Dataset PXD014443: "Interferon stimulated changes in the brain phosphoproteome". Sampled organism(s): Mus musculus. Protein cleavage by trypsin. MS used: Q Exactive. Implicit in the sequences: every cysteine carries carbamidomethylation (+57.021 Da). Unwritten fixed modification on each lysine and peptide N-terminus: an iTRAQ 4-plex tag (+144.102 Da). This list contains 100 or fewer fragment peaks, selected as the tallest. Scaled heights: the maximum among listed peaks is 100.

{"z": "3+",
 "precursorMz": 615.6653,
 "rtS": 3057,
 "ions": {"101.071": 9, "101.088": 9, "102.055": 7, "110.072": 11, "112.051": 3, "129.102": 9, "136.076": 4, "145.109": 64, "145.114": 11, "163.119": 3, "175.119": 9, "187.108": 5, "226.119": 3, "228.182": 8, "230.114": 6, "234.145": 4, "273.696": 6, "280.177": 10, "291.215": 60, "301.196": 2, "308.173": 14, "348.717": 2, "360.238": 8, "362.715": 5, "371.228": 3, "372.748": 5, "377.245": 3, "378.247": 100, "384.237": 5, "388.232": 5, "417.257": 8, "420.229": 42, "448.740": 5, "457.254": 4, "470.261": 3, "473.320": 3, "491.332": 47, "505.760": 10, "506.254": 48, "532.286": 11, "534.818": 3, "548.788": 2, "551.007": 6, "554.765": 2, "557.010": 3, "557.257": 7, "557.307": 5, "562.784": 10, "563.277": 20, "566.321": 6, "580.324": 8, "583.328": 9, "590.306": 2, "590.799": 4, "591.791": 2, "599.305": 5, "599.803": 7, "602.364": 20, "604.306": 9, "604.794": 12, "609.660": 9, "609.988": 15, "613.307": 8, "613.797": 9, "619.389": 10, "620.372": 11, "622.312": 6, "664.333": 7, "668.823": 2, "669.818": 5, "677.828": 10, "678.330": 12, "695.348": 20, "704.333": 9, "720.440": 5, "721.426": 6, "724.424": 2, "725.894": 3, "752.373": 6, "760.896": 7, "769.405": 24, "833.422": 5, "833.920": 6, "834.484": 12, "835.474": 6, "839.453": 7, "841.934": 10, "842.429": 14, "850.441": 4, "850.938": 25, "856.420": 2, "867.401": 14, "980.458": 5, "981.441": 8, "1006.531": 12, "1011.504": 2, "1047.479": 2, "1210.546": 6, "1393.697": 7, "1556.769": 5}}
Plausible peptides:
* YSGKDGN(+0.98)NTQLSK (good)
Intensity explained: 61%; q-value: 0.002; Source protein: Protein S100-A11 (S100a11, P50543); Protein's organism: Mus musculus; Observed mass: 1843.974 Da
Peaks accounted for:
ion	m/z
y1	291.22
y2	378.25
y3	491.33
y4	619.39
y5	720.44
y6	834.48
y8	1006.53
y11(2+)	725.89
y12(2+)	769.41
b1	308.17
b4	724.42
b4(2+)	362.72
b5	839.45
b5(2+)	420.23
b6(2+)	448.74
b7	1011.50
b7(2+)	506.25
b8(2+)	563.28
b9(2+)	613.80
b10(2+)	677.83
y2-18	360.24
y3-18	473.32
y4-17	602.36
y4-18(2+)	301.20
y12-17(2+)	760.90
b8-17(2+)	554.77
b9-18(2+)	604.79
b10-18(2+)	668.82
a1	280.18
precursor-18(3+)	609.66
precursor-17(3+)	609.99
int(TQ)	230.11
int(KD)	388.23
int(SGK)	417.26
int(SGKD)	532.29
Q immonium	101.07
Y immonium	136.08
tag ion	145.11
b10(2+)+i	678.33